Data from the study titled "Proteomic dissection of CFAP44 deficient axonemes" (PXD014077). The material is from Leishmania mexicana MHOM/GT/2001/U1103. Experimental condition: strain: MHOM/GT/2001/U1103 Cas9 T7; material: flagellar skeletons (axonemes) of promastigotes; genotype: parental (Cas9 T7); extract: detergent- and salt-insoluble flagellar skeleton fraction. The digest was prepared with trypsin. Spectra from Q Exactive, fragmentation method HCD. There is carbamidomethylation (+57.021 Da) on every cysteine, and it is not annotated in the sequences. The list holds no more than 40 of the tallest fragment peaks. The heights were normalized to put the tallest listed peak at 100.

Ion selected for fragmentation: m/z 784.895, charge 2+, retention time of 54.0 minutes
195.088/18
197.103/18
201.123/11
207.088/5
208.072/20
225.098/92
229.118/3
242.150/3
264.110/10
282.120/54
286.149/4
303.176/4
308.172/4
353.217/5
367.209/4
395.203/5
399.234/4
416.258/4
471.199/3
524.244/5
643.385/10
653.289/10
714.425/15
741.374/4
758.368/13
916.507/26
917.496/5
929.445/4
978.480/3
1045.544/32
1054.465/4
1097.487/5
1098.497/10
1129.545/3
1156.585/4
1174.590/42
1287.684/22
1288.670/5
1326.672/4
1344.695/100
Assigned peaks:
| m/z | ion |
|---|---|
| 195.088 | int(HG) |
| 197.103 | a2 |
| 207.088 | b2-H2O |
| 225.098 | b2 |
| 242.150 | int(LQ) |
| 264.110 | b3-H2O |
| 282.120 | b3 |
| 286.149 | y2-NH3 |
| 303.176 | y2 |
| 308.172 | int(HGL) |
| 367.209 | a4 |
| 395.203 | b4 |
| 399.234 | y3-NH3 |
| 416.258 | y3 |
| 524.244 | b5 |
| 643.385 | y5 |
| 653.289 | b6 |
| 714.425 | y6 |
| 741.374 | y13 2+ |
| 916.507 | y8 |
| 1045.544 | y9 |
| 1054.465 | b10 |
| 1156.585 | y10-H2O |
| 1174.590 | y10 |
| 1287.684 | y11 |
| 1326.672 | y12-H2O |
| 1344.695 | y12 |
Suggested sequence: SHGLEEMAAQVLQR
Confidence: 99%
Modifications: none; Chemical formula: C65H109N21O22S; Calculated monoisotopic mass: 1567.7777 Da; Bonds covered: 11 of 13; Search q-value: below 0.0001; Protein: Coatomer subunit alpha (LMXM_33_4310, E9B5M6); Location: 747-760; Organism: Leishmania mexicana; Measured neutral mass: 1567.775 Da; Order not shown by the fragments: M7-A8, Q13-R14